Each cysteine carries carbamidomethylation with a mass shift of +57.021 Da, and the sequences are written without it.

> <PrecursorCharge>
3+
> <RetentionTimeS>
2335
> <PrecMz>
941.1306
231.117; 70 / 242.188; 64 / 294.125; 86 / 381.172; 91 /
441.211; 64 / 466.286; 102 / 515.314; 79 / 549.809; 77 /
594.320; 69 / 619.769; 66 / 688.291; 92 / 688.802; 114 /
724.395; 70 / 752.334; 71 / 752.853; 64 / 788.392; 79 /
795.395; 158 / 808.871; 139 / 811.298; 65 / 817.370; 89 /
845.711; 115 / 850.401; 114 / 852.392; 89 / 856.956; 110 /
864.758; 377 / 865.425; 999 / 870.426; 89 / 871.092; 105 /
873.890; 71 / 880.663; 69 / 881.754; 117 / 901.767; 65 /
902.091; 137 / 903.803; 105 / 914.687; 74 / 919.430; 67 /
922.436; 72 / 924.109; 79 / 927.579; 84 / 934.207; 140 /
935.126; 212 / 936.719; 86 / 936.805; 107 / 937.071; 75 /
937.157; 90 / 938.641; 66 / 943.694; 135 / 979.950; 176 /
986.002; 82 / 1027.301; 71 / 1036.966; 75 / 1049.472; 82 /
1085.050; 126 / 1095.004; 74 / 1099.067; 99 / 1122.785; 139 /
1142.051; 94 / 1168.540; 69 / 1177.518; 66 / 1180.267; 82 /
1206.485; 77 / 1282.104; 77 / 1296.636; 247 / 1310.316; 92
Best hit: TQPNHNTTTQDHQLENVLDFDIIK (prob. 0.90)
Mods: none; Formula: C121H189N35O43; Calculated mass: 2820.3678 Da; Mass error: +0.8 ppm; Bonds covered: 7 of 23; Measured neutral mass: 2820.370 Da
Fragment ions:
y2-H2O	242.19
b4	441.21
y10-H2O^2	594.32
b11^2	619.77
b12^2	688.29
b13^2	752.33
b14^2	808.87
y22^3	864.76
parent-H2O^3	935.13
b17^2	979.95
y22^2	1296.64

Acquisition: In terms of species, the sample is from Flavobacterium sp. F52. The sample: strain: DSM2064 (UW101); material: whole cells; medium: minimal A medium with xyloglucan. Digestion: trypsin. Tandem mass spectra were obtained on Orbitrap Fusion.